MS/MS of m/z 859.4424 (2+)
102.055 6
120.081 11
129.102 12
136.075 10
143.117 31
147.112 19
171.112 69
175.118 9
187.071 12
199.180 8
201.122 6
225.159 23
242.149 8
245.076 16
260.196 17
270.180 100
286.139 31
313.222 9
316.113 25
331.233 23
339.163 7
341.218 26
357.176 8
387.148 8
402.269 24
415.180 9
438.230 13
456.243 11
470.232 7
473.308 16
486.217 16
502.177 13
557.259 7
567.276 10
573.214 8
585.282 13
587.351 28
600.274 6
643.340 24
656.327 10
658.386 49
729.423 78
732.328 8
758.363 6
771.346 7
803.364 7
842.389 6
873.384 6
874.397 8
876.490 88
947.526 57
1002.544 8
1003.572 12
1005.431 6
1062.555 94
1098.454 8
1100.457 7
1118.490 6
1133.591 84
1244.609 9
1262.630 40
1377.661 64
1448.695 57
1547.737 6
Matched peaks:
270.180: b3
1062.555: y11
876.490: y9
1133.591: y12
729.423: y8
171.112: b2
1377.661: y14
1448.695: y15
947.526: y10
658.386: y7
1262.630: y13
143.117: a2
286.139: int VAD
587.351: y6
341.218: b4
316.113: int ADE
402.269: y4
331.233: y3
147.112: y1
260.196: y2
473.308: y5
245.076: int DE
438.230: b5-H2O
585.282: b6
187.071: int AD
129.102: y1-H2O
456.243: b5
120.081: imm. F
656.327: b7
567.276: b6-H2O
415.180: int VADE
313.222: y3-H2O
387.148: int ADEA
771.346: b8
842.389: b9
102.055: imm. E
Hits: {"GLVADEADAFAANAAALK": 0.99}
Modifications: none
Theoretical neutral mass: 1716.8683 Da
Precursor error: +1.2 ppm
Share of listed intensity explained: 82%
Backbone bonds with an ion: 16 of 17
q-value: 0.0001
Protein match: Plastid lipid-associated protein/fibrillin conserved domain-containing protein (AXG93_4225s1550, A0A176WRV5)
Observed mass: 1716.870 Da
Stretches of unproven order: G1-L2

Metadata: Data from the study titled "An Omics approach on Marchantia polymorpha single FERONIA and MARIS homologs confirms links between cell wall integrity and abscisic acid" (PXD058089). The sample was taken from Marchantia polymorpha. Experimental condition: run type: fraction series; material: thallus with rhizoids; pooled conditions: Tak-1, Tak-2, Mpfer-1, Mpmri-1; extract: strong cation exchange fractionation; fraction: SCX fraction 6. Cleavage enzyme: trypsin. Instrument and fragmentation method: Q Exactive Plus, HCD.